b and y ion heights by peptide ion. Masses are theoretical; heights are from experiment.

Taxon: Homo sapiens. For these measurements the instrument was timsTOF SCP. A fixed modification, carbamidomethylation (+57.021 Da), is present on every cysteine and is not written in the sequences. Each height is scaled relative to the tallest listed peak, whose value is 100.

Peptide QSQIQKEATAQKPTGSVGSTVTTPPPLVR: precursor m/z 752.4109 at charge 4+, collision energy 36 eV
274.187	64	y2+
291.192	61	y5++
339.719	61	y6++
344.156	54	b3+
387.271	70	y3+
390.242	57	y7++
457.241	38	b4+
484.324	65	y4+
543.283	100	b10++
581.377	81	y5+
584.340	19	y11++
585.299	44	b5+
671.360	71	b12++
678.430	92	y6+
705.901	69	y14++
713.394	42	b6+
779.477	87	y7+
842.437	54	b7+
880.525	73	y8+
920.482	8	b18++
963.998	43	b19++
1014.521	34	b9+
1085.559	54	b10+
1147.621	43	y23++
1213.617	47	b11+
1213.630	29	b24++

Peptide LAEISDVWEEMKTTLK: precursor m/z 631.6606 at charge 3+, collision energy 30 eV
260.197	50	y2+
314.171	31	b3+
427.255	63	b4+
462.292	40	y4+
583.300	53	y9++
590.387	36	y5+
632.834	48	y10++
690.347	84	y11++
721.428	10	y6+
733.863	25	y12++
790.405	100	y13++
850.470	21	y7+
854.927	47	y14++
890.445	67	y15++
979.513	22	y8+
1165.592	11	y9+

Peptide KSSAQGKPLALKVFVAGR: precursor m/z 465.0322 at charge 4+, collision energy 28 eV
232.140	20	y2+
303.166	26	b3+
303.178	54	y3+
374.203	26	b4+
388.742	32	y7++
402.246	65	y4+
449.261	12	b9++
480.803	20	y9++
484.780	28	b10++
502.262	4	b5+
537.345	29	y10++
541.322	14	b11++
549.314	100	y5+
559.283	21	b6+
585.872	24	y11++
648.383	23	y6+
687.378	7	b7+
742.459	7	y14++
776.478	21	y7+
889.562	15	y8+
897.515	6	b9+
960.599	3	y9+
968.552	18	b10+